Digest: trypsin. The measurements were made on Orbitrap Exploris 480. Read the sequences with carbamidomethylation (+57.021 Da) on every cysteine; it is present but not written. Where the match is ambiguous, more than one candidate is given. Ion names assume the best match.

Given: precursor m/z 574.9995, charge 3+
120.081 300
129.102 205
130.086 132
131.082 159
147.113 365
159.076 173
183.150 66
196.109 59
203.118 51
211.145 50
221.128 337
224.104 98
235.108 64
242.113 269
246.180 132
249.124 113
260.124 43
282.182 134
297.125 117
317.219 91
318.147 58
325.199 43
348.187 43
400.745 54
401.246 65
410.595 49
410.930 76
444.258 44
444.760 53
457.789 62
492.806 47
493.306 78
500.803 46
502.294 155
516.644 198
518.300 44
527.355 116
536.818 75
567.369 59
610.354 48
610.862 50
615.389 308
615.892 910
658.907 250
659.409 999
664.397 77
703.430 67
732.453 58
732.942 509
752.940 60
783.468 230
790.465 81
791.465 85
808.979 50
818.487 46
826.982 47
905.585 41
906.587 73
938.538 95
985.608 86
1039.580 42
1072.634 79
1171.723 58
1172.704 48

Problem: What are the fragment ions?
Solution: y1 +K at 147.113; y2 +V at 246.180; y3 +A at 317.219; y5 +PL at 527.355; y9 at 905.585; y12 2+ +PAR at 615.389; y13 2+ +S at 658.907; b2 +AS at 159.076; b3 +T at 260.124; y1-H2O at 129.102; y1-NH3 at 130.086; b3-H2O at 242.113; a2 at 131.082; internal-PAL at 282.182; internal-PAR at 325.199; F immonium at 120.081

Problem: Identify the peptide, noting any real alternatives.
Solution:
* ASTFSPARPPALPLAVK - secure

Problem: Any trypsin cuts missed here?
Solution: Zero.

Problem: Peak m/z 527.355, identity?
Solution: m/z 527.355 is due to y5, that is, the last 5 residues (PLAVK), charge 1+.

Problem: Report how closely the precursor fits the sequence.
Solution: The theoretical value, m/z 575.0016, yields a relative error of -3.6 ppm.